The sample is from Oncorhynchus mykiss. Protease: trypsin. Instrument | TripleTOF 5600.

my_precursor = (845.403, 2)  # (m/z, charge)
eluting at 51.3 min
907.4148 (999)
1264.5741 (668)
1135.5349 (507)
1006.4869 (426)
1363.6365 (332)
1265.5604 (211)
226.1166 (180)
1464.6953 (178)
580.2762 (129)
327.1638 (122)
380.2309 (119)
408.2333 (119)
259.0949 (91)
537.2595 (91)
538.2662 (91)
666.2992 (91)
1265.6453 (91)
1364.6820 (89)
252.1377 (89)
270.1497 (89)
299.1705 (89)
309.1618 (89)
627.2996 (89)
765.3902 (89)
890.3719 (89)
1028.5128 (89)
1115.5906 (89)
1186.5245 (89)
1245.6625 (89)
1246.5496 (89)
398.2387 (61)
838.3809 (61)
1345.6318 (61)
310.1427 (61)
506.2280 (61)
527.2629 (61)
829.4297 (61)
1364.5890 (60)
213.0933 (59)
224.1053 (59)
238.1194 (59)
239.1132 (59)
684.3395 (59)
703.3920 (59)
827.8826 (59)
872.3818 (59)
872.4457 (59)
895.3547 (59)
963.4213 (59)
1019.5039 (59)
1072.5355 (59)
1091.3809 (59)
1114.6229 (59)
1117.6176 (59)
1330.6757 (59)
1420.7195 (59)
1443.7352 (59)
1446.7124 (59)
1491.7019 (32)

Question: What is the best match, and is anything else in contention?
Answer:
1. GPATVEEVPTEFEER 99%

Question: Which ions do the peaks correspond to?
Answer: 580.2762 [y4]; 907.4148 [y7]; 1006.4869 [y8]; 1135.5349 [y9]; 1264.5741 [y10]; 1363.6365 [y11]; 1464.6953 [y12]; 226.1166 [b3]; 327.1638 [b4]; 890.3719 [y7-NH3]; 1246.5496 [y10-H2O]; 1345.6318 [y11-H2O]; 309.1618 [b4-H2O]; 537.2595 [b6-H2O]; 666.2992 [b7-H2O]; 765.3902 [b8-H2O]; 299.1705 [a4]; 259.0949 [int EE]; 627.2996 [int PATVEE]

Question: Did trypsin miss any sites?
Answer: No, none.

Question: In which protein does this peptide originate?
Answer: GIPC PDZ domain containing family, member 2 (LOC110530871, A0A8K9XIH3), residues 244 to 258.

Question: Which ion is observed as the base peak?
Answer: The ion at m/z 907.4148 is y7, corresponding to the last 7 residues (PTEFEER), charge 1+.